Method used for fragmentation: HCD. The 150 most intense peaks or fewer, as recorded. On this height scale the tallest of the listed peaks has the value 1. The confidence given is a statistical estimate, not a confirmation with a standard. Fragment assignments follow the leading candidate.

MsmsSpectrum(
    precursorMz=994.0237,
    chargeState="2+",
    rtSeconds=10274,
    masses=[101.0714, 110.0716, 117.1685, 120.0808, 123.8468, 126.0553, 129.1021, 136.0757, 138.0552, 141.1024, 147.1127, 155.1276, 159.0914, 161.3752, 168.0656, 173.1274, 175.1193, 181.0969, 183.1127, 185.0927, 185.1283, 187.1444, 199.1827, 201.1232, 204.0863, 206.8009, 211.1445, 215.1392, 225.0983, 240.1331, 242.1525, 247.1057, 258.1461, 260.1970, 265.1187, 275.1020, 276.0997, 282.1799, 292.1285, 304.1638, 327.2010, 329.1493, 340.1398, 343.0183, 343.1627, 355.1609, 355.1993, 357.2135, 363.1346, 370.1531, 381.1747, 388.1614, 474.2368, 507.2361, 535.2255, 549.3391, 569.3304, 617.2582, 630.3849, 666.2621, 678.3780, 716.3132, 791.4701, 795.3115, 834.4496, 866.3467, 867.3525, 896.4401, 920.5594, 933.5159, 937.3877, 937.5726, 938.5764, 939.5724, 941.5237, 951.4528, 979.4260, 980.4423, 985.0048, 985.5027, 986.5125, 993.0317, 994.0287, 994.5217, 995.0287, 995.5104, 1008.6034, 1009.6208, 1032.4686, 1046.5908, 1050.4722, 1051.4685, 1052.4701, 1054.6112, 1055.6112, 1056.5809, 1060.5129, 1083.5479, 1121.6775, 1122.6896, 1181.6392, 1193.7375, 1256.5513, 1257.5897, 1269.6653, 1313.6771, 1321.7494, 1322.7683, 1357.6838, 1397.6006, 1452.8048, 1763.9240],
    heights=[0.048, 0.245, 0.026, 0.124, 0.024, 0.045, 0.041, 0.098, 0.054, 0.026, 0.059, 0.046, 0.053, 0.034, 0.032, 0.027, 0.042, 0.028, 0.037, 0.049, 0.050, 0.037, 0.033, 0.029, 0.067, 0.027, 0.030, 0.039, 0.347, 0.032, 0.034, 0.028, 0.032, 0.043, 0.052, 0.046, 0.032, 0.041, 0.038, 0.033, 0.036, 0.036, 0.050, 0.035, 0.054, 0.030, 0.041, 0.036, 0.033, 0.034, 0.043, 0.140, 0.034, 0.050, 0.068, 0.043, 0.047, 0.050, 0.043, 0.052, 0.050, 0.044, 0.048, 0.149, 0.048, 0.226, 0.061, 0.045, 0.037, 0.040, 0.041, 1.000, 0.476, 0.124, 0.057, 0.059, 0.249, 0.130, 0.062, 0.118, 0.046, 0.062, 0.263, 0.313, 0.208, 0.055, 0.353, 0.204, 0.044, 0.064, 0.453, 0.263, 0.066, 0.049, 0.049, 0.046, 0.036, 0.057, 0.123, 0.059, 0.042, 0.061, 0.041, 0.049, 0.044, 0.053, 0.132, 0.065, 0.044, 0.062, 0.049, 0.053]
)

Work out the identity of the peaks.
| m/z | ion |
|---|---|
| 147.11 | y1 +K |
| 260.20 | y2 +L |
| 630.38 | y5 +LQE |
| 937.57 | y8 +PPL |
| 1008.60 | y9 +A |
| 1121.68 | y10 +I |
| 1321.75 | y12 +EA |
| 1452.80 | y13 +M |
| 225.10 | b2 +HS |
| 388.16 | b3 +Y |
| 535.23 | b4 +F |
| 666.26 | b5 +M |
| 795.31 | b6 +E |
| 866.35 | b7 +A |
| 979.43 | b8 +I |
| 1050.47 | b9 +A |
| 1357.68 | b12 +PPL |
| 129.10 | y1-H2O |
| 920.56 | y8-NH3 |
| 370.15 | b3-H2O |
| 1032.47 | b9-H2O |
| 507.24 | a4 |
| 985.00 | p-H2O²⁺ |
| 985.50 | p-NH3²⁺ |
| 185.13 | int. AI |
| 211.14 | int. PL |
| 282.18 | int. IAP |
| 549.34 | int. PPLLQ |
| 678.38 | int. PPLLQE |
| 101.07 | Imm-Q |
| 110.07 | Imm-H |
| 120.08 | Imm-F |
| 136.08 | Imm-Y |
| 867.35 | b7 iso1 |
| 938.58 | y8 iso1 |
| 939.57 | y8 iso2 |
| 1051.47 | b9 iso1 |
| 1052.47 | b9 iso2 |
| 1122.69 | y10 iso1 |

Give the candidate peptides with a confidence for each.
HSYFMEAIAPPLLQELK, 0.99

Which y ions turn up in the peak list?
y1, y2, y5, y8, y9, y10, y12 and y13.

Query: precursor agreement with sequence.
Referenced to the computed m/z of 994.0215, the error is +2.2 ppm.